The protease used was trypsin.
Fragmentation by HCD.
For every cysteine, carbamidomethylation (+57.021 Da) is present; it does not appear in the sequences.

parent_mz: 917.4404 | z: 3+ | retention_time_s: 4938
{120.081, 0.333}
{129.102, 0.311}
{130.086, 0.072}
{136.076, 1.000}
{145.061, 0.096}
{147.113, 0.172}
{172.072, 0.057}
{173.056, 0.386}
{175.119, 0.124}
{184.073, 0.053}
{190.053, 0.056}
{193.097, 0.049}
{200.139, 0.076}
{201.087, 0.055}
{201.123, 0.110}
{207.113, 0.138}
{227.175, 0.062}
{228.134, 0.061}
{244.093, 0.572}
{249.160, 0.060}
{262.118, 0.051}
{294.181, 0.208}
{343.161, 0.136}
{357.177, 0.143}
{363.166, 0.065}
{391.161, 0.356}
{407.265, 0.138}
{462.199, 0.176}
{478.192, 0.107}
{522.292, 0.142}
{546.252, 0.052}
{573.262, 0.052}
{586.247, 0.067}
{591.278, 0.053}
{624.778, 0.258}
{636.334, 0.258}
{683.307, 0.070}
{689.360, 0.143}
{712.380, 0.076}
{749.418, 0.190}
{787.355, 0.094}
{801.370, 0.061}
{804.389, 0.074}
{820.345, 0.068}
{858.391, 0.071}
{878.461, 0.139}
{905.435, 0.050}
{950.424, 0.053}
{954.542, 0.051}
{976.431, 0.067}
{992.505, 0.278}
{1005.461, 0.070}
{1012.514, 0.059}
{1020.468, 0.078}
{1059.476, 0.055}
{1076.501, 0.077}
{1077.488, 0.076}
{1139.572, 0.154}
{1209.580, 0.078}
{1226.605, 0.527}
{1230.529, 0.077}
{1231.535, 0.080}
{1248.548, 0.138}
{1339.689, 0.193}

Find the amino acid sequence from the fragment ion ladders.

The 3+ precursor at m/z 917.4404 corresponds to a neutral mass of 2749.299 Da.

y ions read from the C-terminal end; the starting point is water plus a proton (19.018):
y1 147.113: +128.095 = K
y2 294.181: +147.068 = F
y3 407.265: +113.084 = L/I
y4 522.292: +115.027 = D
y5 636.334: +114.042 = N
y6 749.418: +113.084 = L/I
y7 878.461: +129.043 = E
y8 992.505: +114.044 = N
y9 1139.572: +147.067 = F
y10 1226.605: +87.033 = S
y11 1339.689: +113.084 = L/I
From the final y ion to the full peptide (MH+): 1410.62 = a gap, not read here

Beginning at a proton (1.007), read the b ions from the N-terminus:
b? 173.056: +172.049 = a gap that could be D + G
b? 244.093: +71.037 = A
b? 391.161: +147.068 = F
b? 462.199: +71.038 = A
b? 689.360: +227.161 = a gap that could be K + V
b? 804.389: +115.029 = D
b? 905.435: +101.046 = T
b? 1020.468: +115.033 = D
b? 1077.488: +57.020 = G
b? 1248.548: +171.060 = a gap that could be G + N

b 1248.548 plus y 1339.689 differs from the neutral mass plus two protons by 163.08 = Y

The steps fix [172.049]AFA[227.161]DTDG[171.060]YLSFNELNDLFK, where a mass stands for residues that they leave open. Mass does not tell L from I, so L stands for either.

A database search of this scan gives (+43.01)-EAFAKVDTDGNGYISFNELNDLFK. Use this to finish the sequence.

(+43.01)-E accounts for the 172.049 gap (calc. 172.048).
KV accounts for the 227.161 gap (calc. 227.163).
NG accounts for the 171.060 gap (calc. 171.064).
Its calculated mass is 2749.287 Da, and the precursor gives 2749.299.

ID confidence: near certain, 99%
Matched peaks:
ion	m/z
immonium F	120.081
y_1-H2O	129.102
y_1-NH3	130.086
immonium Y	136.076
a_1	145.061
y_1	147.113
GN internal	172.072
b_1	173.056
AK internal	200.139
IS internal	201.123
LN internal	228.134
b_2	244.093
FN internal	262.118
y_2	294.181
LND internal	343.161
NEL internal	357.177
a_3	363.166
b_3	391.161
y_3	407.265
b_4	462.199
SFNE internal	478.192
y_4	522.292
b_5-NH3	573.262
b_12^2	624.778
y_5	636.334
b_6	689.360
y_6	749.418
b_7-NH3	787.355
b_7	804.389
y_7	878.461
b_8	905.435
y_8	992.505
b_9	1020.468
b_10-H2O	1059.476
b_10	1077.488
y_9	1139.572
y_10-NH3	1209.580
y_10	1226.605
b_12-H2O	1230.529
b_12-H2O iso1	1231.535
b_12	1248.548
y_11	1339.689